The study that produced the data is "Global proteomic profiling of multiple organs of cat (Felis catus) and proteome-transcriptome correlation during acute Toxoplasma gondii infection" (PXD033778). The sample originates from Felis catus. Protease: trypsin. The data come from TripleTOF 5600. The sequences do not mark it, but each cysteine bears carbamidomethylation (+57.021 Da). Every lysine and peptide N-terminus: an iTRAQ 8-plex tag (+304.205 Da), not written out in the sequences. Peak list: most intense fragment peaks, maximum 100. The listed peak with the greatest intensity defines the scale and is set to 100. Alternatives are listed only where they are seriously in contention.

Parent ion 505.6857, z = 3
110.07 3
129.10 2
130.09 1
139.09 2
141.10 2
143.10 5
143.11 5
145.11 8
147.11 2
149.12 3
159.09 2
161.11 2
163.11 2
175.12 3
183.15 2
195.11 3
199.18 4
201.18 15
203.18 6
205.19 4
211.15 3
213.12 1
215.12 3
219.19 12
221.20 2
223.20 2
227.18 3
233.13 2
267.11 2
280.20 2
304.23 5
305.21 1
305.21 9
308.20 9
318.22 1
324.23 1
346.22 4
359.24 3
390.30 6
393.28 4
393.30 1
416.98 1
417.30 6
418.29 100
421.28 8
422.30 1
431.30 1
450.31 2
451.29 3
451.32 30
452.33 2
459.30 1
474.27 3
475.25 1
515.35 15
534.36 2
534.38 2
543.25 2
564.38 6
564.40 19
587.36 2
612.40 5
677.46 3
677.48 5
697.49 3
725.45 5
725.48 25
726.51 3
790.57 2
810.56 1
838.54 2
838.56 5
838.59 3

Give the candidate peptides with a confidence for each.
LPPLILLK
Assignment confidence: secure

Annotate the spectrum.
internal LI-CO = 199.18, internal LI = 227.18, intact tag = 305.21, internal PPL = 308.20, internal PLI = 324.23, a1 = 390.30, b1 = 418.29, internal PPLI = 421.28, y1 = 451.32, y5 2+ = 452.33, b2 = 515.35, y2 = 564.40, b3 = 612.40, y3 = 677.48, a4 = 697.49, b4 = 725.48, y4 = 790.57, b5 = 838.56

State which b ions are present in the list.
b1, b2, b3, b4 and b5.